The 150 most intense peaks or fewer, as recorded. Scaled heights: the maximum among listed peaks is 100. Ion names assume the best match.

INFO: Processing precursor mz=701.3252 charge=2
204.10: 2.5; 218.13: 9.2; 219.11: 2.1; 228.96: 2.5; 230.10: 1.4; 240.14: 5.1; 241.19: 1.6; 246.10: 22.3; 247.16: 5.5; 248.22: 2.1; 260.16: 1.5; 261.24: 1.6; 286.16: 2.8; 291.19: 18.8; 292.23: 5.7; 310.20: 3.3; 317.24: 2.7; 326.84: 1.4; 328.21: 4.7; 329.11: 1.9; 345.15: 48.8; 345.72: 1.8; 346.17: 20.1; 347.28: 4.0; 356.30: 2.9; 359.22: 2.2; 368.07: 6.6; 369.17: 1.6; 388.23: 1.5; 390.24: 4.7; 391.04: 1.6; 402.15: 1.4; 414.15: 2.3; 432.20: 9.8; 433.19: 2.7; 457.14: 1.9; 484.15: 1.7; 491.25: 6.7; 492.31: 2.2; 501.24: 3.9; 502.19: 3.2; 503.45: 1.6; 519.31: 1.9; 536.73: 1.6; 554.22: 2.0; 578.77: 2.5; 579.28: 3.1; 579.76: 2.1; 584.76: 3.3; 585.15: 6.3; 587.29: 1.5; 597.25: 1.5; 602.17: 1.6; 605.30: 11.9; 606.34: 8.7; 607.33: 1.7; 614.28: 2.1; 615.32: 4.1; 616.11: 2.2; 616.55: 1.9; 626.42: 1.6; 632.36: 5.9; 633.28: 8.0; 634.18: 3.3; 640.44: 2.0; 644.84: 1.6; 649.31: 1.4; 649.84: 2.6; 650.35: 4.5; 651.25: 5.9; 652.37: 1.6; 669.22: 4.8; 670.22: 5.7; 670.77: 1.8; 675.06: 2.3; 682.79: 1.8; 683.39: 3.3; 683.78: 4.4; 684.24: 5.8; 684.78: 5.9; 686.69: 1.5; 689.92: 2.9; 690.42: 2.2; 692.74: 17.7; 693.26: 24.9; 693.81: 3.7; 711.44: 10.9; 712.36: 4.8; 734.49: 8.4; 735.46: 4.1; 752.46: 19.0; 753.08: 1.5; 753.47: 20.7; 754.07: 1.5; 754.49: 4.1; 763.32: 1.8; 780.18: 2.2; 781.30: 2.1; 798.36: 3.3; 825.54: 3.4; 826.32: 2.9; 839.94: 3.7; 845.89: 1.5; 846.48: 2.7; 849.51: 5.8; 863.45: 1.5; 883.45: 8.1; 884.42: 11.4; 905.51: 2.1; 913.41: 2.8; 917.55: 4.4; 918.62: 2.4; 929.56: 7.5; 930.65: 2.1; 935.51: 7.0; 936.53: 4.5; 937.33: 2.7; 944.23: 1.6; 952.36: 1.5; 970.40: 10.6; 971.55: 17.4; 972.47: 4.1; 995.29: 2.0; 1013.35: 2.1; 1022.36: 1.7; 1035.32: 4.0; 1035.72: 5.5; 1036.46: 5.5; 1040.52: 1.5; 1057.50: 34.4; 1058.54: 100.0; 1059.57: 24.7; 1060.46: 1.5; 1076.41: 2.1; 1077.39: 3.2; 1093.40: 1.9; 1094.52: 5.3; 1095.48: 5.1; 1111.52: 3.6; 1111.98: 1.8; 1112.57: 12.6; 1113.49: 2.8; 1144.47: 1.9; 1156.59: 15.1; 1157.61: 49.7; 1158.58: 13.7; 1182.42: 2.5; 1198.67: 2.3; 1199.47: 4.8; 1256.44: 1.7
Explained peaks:
* 204.10 = y2
* 291.19 = y3
* 390.24 = y4
* 605.30 = y6
* 752.46 = y7
* 883.45 = y8
* 970.40 = y9
* 1057.50 = y10
* 1156.59 = y11
* 246.10 = b2
* 345.15 = b3
* 432.20 = b4
* 650.35 = b6
* 1111.52 = b10
* 1198.67 = b11
* 734.49 = y7-H2O
* 328.21 = b3-NH3
* 414.15 = b4-H2O
* 501.24 = b5-H2O
* 632.36 = b6-H2O
* 633.28 = b6-NH3
* 1094.52 = b10-NH3
* 218.13 = a2
* 317.24 = a3
* 391.04 = y4 iso1
* 433.19 = b4 iso1
* 634.18 = b6-NH3 iso1
Best match: NMVSSMFNTVSGK (almost certain)
Elemental formula: C58H96N16O20S2 | Theoretical neutral mass: 1400.6428 Da | Intensity explained: 30% | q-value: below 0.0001 | Source protein: UDP-glucose 6-dehydrogenase (AB1Y20_001704, A0AB34K8I3) | Residues: 325-337 | Organism: Prymnesium parvum

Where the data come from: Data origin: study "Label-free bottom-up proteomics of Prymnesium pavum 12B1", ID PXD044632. The biological material was derived from Prymnesium parvum. Sample details: strain: 12B1; material: lyophilized cell pellet; extract: tryptic peptides (urea/SDS lysate). Protease: trypsin. The peptide ions were fragmented by CID; the mass spectrometer was Orbitrap Fusion. The fragment scans are low resolution (about ±0.5 m/z).